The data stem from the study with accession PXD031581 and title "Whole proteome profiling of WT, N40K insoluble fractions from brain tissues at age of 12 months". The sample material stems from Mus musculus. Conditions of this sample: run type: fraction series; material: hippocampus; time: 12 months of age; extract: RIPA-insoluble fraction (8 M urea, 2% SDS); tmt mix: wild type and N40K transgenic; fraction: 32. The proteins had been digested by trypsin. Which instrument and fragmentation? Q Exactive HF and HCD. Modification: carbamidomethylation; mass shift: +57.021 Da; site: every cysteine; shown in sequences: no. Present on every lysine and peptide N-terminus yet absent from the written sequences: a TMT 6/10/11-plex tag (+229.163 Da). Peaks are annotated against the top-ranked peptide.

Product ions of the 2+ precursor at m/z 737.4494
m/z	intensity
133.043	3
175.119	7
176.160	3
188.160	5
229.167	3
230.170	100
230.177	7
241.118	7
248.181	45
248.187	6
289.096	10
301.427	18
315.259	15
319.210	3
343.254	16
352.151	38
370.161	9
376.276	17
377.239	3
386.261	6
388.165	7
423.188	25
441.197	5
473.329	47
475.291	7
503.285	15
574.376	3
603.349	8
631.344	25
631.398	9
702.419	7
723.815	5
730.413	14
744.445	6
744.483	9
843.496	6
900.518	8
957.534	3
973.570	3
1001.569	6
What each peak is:
m/z 376.276: y1+ +K
m/z 473.329: y2+ +P
m/z 574.376: y3+ +T
m/z 631.398: y4+ +G
m/z 744.483: y5+ +L
m/z 343.254: b1+ +I
m/z 503.285: b2+ +C
m/z 631.344: b3+ +Q
m/z 730.413: b4+ +V
m/z 843.496: b5+ +L
m/z 900.518: b6+ +G
m/z 1001.569: b7+ +T
m/z 315.259: a1+
m/z 475.291: a2+
m/z 603.349: a3+
m/z 702.419: a4+
m/z 973.570: a7+
m/z 388.165: internal CQV
m/z 133.043: imm(C(cam))
m/z 230.170: intact tag
Peptide call: ICQVLGTPK, confident, 99%
Chemical formula: C60[13C]8H118N14[15N]2O17S | Precursor mass error: +3.5 ppm | Intensity explained: 60% | Cleavages seen: 8 of 8 | Neutral mass: 1472.884 Da | Order taken from the database: none